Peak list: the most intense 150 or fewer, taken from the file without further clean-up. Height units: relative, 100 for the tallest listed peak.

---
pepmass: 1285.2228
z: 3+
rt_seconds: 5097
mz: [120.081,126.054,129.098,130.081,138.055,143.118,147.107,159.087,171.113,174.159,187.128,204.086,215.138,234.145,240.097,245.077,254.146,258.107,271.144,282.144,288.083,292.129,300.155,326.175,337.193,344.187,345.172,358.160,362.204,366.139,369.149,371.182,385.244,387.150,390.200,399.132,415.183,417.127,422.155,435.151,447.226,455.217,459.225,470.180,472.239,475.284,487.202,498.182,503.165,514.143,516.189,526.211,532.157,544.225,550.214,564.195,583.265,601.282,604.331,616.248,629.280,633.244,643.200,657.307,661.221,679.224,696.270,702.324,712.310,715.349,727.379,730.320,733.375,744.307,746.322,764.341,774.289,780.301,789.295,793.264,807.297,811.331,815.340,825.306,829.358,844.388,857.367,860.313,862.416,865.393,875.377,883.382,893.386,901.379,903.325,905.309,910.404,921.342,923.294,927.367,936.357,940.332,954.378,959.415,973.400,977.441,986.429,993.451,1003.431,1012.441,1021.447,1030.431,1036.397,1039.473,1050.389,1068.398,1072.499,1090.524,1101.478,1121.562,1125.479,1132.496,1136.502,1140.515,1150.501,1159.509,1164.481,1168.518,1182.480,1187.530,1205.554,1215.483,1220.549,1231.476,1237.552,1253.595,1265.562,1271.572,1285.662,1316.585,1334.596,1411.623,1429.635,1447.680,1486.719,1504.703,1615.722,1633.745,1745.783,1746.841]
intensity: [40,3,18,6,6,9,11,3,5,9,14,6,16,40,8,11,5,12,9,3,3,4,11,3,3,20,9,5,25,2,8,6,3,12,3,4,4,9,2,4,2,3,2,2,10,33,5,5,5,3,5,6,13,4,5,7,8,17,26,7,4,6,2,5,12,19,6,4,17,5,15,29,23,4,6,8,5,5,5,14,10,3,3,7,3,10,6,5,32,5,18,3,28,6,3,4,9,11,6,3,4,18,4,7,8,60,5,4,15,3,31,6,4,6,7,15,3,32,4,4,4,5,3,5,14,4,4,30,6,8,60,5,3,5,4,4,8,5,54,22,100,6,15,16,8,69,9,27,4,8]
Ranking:
#1 TLEQEEYQFNFDGDEDFLEGIEDLDEEELQSK (prob. 99%)
Formula: C167H241N37O68; Matched intensity: 61%; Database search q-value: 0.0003; Precursor neutral mass: 3852.647 Da; Residues whose order the peaks leave open: T1-L2, E3-Q4, N10-F11, D12-F17, S31-K32
Labelled peaks: 234.145 = y_2; 362.204 = y_3; 475.284 = y_4; 604.331 = y_5; 733.375 = y_6; 862.416 = y_7; 977.441 = y_8; 1090.524 = y_9; 1205.554 = y_10; 1334.596 = y_11; 1447.680 = y_12; 1504.703 = y_13; 1633.745 = y_14; 1746.841 = y_15; 215.138 = b_2; 472.239 = b_4; 601.282 = b_5; 730.320 = b_6; 893.386 = b_7; 1021.447 = b_8; 1168.518 = b_9; 1429.635 = b_11; 1316.585 = y_11-H2O; 1615.722 = y_14-H2O; 326.175 = b_3-H2O; 455.217 = b_4-NH3; 712.310 = b_6-H2O; 875.377 = b_7-H2O; 1003.431 = b_8-H2O; 1150.501 = b_9-H2O; 1411.623 = b_11-H2O; 865.393 = a_7; 993.451 = a_8; 1140.515 = a_9; 143.118 = GI-CO internal; 171.113 = GI internal; 240.097 = EQ-H2O internal; 245.077 = DE internal; 258.107 = EQ internal; 282.144 = LEG-H2O internal; 288.083 = DGD internal; 292.129 = YQ internal; 300.155 = LEG internal; 358.160 = IED internal; 387.150 = EQE internal; 390.200 = FLE internal; 415.183 = GIED internal; 417.127 = DGDE internal; 422.155 = EEY internal; 435.151 = FDGD internal; 447.226 = FLEG internal; 487.202 = LDEE internal; 503.165 = DEEE internal; 550.214 = QEEY internal; 120.081 = Imm-F

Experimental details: Proteins were cut into peptides with trypsin.